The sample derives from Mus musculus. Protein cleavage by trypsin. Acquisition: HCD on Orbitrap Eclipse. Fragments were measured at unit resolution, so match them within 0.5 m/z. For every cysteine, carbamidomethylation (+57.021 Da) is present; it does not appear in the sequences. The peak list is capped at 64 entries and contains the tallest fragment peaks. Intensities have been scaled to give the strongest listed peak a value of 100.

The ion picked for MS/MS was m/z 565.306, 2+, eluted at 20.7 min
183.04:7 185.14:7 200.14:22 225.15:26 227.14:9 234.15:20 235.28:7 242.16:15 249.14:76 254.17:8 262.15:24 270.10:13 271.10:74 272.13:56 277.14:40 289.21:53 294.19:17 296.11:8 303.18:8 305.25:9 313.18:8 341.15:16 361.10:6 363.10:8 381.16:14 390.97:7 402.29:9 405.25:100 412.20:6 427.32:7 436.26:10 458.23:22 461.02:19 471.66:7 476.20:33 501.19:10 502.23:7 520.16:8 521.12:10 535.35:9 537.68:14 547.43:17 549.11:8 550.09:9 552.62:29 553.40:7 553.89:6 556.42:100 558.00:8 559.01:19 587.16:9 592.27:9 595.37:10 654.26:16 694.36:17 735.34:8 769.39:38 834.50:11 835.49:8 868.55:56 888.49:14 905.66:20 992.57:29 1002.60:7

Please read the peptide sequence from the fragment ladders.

Precursor (2+) at m/z 565.306: neutral mass 1128.597 Da.

Stepping through the y ions from the C-terminus, beginning from water plus a proton (19.018):
y2 234.15: +215.13 = a gap that could be K/Q + S, or N + T
y3 305.25: +71.10 = A
y4 436.26: +131.01 = M
y5 535.35: +99.09 = V
y7 735.34: +199.99 = a gap that could be A + E, or L/I + S, or T + V
y8 834.50: +99.16 = V
y9 905.66: +71.16 = A
y10 992.57: +86.91 = S
How far from the last y ion to MH+? 137.03 = H

b ions read from the N-terminal end; the starting point is a proton (1.007):
b2 225.15: +224.14 = a gap that could be H + S
b3 296.11: +70.96 = A
b ion 595.37: +299.26 = a gap that could be L/I + W
b ion 694.36: +98.99 = V

So far the sequence reads HSAV<gap 199.99>VMA<gap 215.13>, with masses in place of the unread parts.

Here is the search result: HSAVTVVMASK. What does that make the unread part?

199.99: TV, 200.116 by calculation
215.13: SK, 215.127 by calculation
Calculated mass 1128.596 Da; observed 1128.597 Da.

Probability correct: 0.99
Ions assigned:
| m/z | ion |
|---|---|
| 556.42 | parent-H2O^2 |
| 992.57 | y10 |
| 225.15 | b2 |
| 905.66 | y9 |
| 234.15 | y2 |
| 694.36 | b7 |
| 888.49 | y9-NH3 |
| 834.50 | y8 |
| 436.26 | y4 |
| 595.37 | b6 |
| 305.25 | y3 |
| 535.35 | y5 |
| 735.34 | y7 |
| 296.11 | b3 |